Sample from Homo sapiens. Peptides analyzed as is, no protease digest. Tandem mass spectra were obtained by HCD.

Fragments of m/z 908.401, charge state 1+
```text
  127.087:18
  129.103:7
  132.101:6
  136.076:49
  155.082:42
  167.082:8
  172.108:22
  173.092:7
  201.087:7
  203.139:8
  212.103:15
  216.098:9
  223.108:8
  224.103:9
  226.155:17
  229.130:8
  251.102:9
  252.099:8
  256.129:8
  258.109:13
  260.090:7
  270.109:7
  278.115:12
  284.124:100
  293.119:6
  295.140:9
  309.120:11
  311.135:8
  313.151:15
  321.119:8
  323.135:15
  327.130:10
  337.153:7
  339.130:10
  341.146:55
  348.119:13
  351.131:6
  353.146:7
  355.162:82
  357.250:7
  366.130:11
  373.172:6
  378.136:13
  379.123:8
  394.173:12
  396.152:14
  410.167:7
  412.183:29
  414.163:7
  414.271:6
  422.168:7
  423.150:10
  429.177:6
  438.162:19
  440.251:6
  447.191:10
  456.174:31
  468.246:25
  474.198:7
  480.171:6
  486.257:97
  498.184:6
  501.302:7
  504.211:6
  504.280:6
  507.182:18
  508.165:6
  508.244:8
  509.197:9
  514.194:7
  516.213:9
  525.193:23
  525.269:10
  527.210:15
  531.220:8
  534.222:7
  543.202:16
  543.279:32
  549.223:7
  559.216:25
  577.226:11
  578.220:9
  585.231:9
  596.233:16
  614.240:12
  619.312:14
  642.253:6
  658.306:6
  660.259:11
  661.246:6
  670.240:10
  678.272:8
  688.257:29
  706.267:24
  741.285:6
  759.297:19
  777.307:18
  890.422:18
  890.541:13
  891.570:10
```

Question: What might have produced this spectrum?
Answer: YSDGPGEAL - 99%

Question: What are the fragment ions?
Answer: y1 132.101 | y2 203.139 | y5 486.257 | y6 543.279 | y7 658.306 | b2 251.102 | b3 366.130 | b4 423.150 | b6 577.226 | b7 706.267 | b8 777.307 | y5-H2O 468.246 | y6-H2O 525.269 | b6-H2O 559.216 | b7-H2O 688.257 | b8-H2O 759.297 | a2 223.108 | a7 678.272 | internal-GPG 212.103 | internal-GEA 258.109 | internal-SDG 260.090 | internal-DGP 270.109 | internal-PGE 284.124 | internal-DGPG 327.130 | internal-GPGE 341.146 | internal-PGEA 355.162 | imm. Y 136.076